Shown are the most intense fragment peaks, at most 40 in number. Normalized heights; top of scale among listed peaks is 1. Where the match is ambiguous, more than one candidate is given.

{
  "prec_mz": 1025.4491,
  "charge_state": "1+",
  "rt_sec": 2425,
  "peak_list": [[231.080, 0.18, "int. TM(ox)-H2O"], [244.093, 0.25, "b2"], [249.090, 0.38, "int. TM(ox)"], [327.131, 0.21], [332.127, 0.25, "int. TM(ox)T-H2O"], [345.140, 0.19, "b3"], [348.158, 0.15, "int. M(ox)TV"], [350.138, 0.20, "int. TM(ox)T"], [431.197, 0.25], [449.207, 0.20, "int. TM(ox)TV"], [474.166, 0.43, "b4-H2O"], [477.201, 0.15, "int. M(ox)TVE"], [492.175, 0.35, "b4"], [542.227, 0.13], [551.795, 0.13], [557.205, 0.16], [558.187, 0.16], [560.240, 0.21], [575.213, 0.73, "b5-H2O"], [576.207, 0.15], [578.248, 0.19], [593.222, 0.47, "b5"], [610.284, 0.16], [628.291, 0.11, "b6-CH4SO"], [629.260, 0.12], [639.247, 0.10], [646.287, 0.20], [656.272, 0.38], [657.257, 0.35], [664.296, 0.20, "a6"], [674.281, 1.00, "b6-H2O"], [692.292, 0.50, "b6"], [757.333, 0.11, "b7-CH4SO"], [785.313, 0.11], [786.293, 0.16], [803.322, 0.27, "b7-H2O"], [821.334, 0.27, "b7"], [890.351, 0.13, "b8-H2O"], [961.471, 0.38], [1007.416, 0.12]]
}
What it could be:
- NETM(ox)TVESV, near certain
Modifications: oxidation on M4
Formula: C40H68N10O19S
Error: +3.4 ppm
Intensity explained: 64%
Bond coverage: 6 of 8
Species: Homo sapiens
Neutral mass: 1024.442 Da
Order not shown by the fragments: N1-E2, S8-V9

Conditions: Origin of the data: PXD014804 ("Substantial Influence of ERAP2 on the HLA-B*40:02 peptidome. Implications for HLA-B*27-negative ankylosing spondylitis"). The sample material stems from Homo sapiens. Data were acquired on peptides that had not been treated with a protease. Measured on Q Exactive (HCD).